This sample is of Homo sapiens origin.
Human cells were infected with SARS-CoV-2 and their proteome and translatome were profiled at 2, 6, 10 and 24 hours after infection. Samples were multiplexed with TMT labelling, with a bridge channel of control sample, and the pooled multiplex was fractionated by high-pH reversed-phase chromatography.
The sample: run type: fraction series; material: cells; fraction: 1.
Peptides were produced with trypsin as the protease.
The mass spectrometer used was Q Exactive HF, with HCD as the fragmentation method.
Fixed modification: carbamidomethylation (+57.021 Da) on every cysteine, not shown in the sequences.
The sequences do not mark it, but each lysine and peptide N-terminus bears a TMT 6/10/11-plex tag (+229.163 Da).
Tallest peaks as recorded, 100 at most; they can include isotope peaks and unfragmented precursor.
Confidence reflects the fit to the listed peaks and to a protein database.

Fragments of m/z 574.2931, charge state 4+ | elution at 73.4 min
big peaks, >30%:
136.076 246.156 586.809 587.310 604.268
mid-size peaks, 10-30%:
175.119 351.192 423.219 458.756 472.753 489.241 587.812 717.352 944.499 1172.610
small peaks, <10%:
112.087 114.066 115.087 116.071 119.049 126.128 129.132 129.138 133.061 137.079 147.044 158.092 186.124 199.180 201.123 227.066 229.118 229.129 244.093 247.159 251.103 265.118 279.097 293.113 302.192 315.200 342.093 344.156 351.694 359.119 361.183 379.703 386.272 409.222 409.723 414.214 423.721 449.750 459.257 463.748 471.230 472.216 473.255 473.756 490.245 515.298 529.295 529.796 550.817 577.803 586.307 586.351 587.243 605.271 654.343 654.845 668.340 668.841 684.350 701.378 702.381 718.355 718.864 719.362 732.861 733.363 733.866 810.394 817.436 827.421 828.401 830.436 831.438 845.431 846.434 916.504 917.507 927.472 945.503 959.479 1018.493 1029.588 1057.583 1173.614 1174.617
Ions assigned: y1 at 175.119, y2 at 246.156, y3 at 361.183, y4 at 489.241, y5 at 604.268, y6 at 717.352, y7 at 830.436, y8 at 959.479, b1 at 386.272, b3 at 586.351, b4 at 701.378, b4++ at 351.192, b5++ at 379.703, b6 at 845.431, b6++ at 423.219, b7 at 944.499, b7++ at 472.753, b8 at 1057.583, b8++ at 529.295, b9 at 1172.610, b9++ at 586.809, b10++ at 668.340, b11++ at 732.861, y1-NH3 at 158.092, y2-NH3 at 229.129, y3-NH3 at 344.156, y4-H2O at 471.230, y4-NH3 at 472.216, y5-NH3 at 587.243, b4-NH3 at 684.350, b6-H2O at 827.421, b6-NH3 at 828.401, b6-H2O++ at 414.214, b7-NH3 at 927.472, b7-H2O++ at 463.748, b9-H2O++ at 577.803, a6 at 817.436, a7 at 916.504, a8 at 1029.588, ID-CO internal at 201.123, ID internal at 229.118, DQ internal at 244.093, DY-CO internal at 251.103, YE-CO internal at 265.118, DY internal at 279.097, YE internal at 293.113, DQD internal at 359.119, R-NH3 immonium at 112.087, Y immonium at 136.076, reporter ion at 126.128, reporter ion at 129.132, reporter ion at 129.138, Y immonium iso1 at 137.079, y2 iso1 at 247.159, b4++ iso1 at 351.694, b6++ iso1 at 423.721, b7++ iso1 at 473.255, b7++ iso2 at 473.756, y4 iso1 at 490.245, b8++ iso1 at 529.796, b9++ iso1 at 587.310, b9++ iso2 at 587.812, y5 iso1 at 605.271, b10++ iso1 at 668.841, b4 iso1 at 702.381, y6 iso1 at 718.355, y6 iso2 at 719.362, b11++ iso1 at 733.363, b11++ iso2 at 733.866, y7 iso1 at 831.438, b6 iso1 at 846.434, a7 iso1 at 917.507, b7 iso1 at 945.503, b9 iso1 at 1173.614, b9 iso2 at 1174.617
First choice: RAEDGSVIDYELIDQDAR (confidence 0.99)
Formula: C94[13C]4H157N26[15N]O36 | Calculated monoisotopic mass: 2293.1389 Da | Precursor error: +1.9 ppm | Explained intensity: 89% | Backbone bonds with an ion: 16 of 17 | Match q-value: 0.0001 | Organism: Homo sapiens